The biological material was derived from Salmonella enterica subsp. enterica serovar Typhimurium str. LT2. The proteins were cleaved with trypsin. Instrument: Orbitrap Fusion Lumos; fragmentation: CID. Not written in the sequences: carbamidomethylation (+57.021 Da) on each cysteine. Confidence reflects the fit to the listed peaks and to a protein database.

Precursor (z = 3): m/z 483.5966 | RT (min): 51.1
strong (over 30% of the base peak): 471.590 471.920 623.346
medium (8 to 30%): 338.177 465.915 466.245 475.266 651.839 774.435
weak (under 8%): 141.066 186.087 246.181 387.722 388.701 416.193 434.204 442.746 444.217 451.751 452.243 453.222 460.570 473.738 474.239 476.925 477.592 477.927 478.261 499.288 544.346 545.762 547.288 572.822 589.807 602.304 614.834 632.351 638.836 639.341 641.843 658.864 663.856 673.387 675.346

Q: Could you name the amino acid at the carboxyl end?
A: Lysine [K].

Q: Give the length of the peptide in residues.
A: It contains 13 residues.

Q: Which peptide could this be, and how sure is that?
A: {"NATFIQTENALVK": 0.99}

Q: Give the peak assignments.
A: 186.087: b(2), 246.181: y(2), 387.722: y(7)++, 416.193: b(4)-H2O, 434.204: b(4), 442.746: y(8)-H2O++, 451.751: y(8)++, 477.592: prec-H2O+++, 477.927: prec-H2O+++ isotope, 478.261: prec-H2O+++ 2nd isotope, 499.288: y(9)-H2O++, 544.346: y(5), 547.288: b(5), 572.822: y(10)-H2O++, 623.346: y(11)-H2O++, 632.351: y(11)++, 658.864: y(12)-H2O++, 673.387: y(6), 675.346: b(6), 774.435: y(7)